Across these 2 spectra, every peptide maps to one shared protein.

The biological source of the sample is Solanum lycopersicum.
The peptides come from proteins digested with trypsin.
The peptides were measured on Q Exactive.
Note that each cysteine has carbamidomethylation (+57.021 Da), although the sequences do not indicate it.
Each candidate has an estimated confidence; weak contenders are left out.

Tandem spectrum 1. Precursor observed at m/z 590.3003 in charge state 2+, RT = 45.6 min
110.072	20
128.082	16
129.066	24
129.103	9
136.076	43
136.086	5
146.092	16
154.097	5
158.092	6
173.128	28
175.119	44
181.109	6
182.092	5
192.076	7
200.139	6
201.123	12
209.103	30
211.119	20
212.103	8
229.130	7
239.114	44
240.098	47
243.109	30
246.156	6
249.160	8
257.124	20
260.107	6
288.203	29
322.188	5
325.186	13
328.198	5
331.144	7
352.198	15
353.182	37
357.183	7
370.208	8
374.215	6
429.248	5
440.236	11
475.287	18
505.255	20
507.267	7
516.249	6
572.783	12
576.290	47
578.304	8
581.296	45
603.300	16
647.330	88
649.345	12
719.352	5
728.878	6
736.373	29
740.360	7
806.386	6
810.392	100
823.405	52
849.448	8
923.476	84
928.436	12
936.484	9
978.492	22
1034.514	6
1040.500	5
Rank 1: QQLYAAMQAR
Reliability: 0.99
Identified fragments:
| m/z | ion |
|---|---|
| 175.12 | y(1) |
| 246.16 | y(2) |
| 374.22 | y(3) |
| 505.26 | y(4) |
| 576.29 | y(5) |
| 647.33 | y(6) |
| 810.39 | y(7) |
| 923.48 | y(8) |
| 257.12 | b(2) |
| 370.21 | b(3) |
| 806.39 | b(7) |
| 158.09 | y(1)-NH3 |
| 1034.51 | y(9)-NH3 |
| 239.11 | b(2)-H2O |
| 240.10 | b(2)-NH3 |
| 352.20 | b(3)-H2O |
| 353.18 | b(3)-NH3 |
| 516.25 | b(4)-NH3 |
| 229.13 | a(2) |
| 581.30 | parent-H2O²⁺ |
| 260.11 | internal MQ |
| 331.14 | internal AMQ |
| 136.08 | imm Y |

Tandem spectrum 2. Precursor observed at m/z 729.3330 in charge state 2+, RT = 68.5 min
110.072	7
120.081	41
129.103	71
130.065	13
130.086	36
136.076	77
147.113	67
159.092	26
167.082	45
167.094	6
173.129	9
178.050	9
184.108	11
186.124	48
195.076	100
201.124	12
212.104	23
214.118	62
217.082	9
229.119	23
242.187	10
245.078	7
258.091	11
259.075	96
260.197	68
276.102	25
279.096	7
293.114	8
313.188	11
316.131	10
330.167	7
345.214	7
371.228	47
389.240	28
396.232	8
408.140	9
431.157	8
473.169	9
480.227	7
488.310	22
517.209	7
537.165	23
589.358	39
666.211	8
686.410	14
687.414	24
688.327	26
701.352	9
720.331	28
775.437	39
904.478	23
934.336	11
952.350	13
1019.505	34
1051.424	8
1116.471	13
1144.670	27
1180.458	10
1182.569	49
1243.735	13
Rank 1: QM[Oxidation]YDEWTVELK
Reliability: 0.99
Identified fragments:
| m/z | ion |
|---|---|
| 147.11 | y(1) |
| 260.20 | y(2) |
| 389.24 | y(3) |
| 488.31 | y(4) |
| 589.36 | y(5) |
| 775.44 | y(6) |
| 904.48 | y(7) |
| 1019.51 | y(8) |
| 1182.57 | y(9) |
| 276.10 | b(2) |
| 129.10 | y(1)-H2O |
| 130.09 | y(1)-NH3 |
| 242.19 | y(2)-H2O |
| 371.23 | y(3)-H2O |
| 212.10 | b(2)-CH4SO |
| 258.09 | b(2)-H2O |
| 259.08 | b(2)-NH3 |
| 537.17 | b(4)-NH3 |
| 666.21 | b(5)-NH3 |
| 952.35 | b(7)-H2O |
| 1051.42 | b(8)-H2O |
| 1180.46 | b(9)-H2O |
| 720.33 | parent-H2O²⁺ |
| 173.13 | internal TV-CO |
| 201.12 | internal TV |
| 217.08 | internal DE-CO |
| 229.12 | internal VE |
| 245.08 | internal DE |
| 279.10 | internal YD |
| 316.13 | internal EW |
| 330.17 | internal TVE |
| 408.14 | internal YDE |
| 431.16 | internal DEW |
| 136.08 | imm Y |
| 159.09 | imm W |

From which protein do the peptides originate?
Aspartate aminotransferase (LOC101244012, A0A3Q7I4P2).

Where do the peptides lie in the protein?
QMYDEWTVELK (308-318), QQLYAAMQAR (329-338).

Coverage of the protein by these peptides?
That is 21 of 406 residues, so 5%.